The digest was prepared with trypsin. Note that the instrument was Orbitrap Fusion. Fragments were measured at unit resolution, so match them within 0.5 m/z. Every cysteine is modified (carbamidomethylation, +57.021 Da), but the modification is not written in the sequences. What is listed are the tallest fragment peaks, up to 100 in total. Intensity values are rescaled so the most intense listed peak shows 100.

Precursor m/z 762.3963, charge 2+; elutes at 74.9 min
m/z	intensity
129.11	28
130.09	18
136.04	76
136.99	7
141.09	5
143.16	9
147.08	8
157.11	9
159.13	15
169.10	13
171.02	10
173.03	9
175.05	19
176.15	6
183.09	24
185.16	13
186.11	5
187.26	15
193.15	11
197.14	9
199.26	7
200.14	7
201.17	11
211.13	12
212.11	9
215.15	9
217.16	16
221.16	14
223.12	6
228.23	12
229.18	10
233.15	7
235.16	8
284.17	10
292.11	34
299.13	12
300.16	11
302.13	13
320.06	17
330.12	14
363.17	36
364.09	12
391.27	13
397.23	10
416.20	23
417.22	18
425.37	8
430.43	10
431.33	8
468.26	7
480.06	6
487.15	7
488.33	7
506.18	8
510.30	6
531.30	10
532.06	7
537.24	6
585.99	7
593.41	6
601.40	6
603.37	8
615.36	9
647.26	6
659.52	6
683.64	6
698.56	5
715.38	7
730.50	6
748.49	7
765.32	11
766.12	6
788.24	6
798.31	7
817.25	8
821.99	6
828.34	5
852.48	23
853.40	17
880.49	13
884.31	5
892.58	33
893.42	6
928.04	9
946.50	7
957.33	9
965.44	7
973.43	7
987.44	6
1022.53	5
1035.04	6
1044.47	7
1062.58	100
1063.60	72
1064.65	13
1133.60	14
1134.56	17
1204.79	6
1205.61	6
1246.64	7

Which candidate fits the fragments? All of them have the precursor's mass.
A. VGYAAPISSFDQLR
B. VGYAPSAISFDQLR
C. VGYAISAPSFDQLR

Best fit: A
Per candidate, the matched b and y ions number 13 for A, 10 for B and 11 for C.

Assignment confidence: 99%
Fragment annotation: 129.11 is a2; 136.04 is imm. Y; 157.11 is b2; 175.05 is y1; 292.11 is a3; 302.13 is b3-H2O; 320.06 is b3; 363.17 is a4; 391.27 is b4; 416.20 is y3; 531.30 is y4; 765.32 is y6; 766.12 is y6 13C; 828.34 is b9-H2O; 852.48 is y7; 1044.47 is y9-H2O; 1062.58 is y9; 1063.60 is y9 13C; 1133.60 is y10